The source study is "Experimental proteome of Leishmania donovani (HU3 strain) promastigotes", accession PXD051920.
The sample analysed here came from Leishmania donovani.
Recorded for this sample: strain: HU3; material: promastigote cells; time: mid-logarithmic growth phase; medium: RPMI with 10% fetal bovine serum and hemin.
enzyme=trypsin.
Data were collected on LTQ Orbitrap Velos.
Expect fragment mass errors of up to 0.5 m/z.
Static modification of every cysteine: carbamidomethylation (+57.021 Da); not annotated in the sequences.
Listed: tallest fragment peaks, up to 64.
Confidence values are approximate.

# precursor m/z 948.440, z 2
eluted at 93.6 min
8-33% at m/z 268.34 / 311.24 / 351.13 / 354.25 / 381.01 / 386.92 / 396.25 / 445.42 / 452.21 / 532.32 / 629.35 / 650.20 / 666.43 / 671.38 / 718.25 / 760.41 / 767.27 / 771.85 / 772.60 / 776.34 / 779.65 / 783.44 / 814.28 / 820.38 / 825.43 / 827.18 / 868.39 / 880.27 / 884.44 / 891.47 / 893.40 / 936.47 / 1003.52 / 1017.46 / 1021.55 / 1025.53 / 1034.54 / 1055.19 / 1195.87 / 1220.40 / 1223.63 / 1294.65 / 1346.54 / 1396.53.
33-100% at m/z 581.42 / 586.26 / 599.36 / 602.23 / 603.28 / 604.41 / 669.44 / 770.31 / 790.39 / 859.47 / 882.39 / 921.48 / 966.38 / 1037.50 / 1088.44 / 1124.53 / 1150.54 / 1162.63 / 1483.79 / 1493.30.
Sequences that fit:
* VLEASEE(+14.02)SVGYDAQNDR (70%)
* VLEASE(+14.02)ESVGYDAQNDR (15%)
Explained peaks, taking the likeliest candidate: b4-NH3 (396.25), y4 (532.32), y5-NH3 (586.26), y5 (603.28), b6 (629.35), y6 (718.25), b8 (859.47), y9 (1037.50), y10 (1124.53), y12 (1396.53), y13 (1483.79)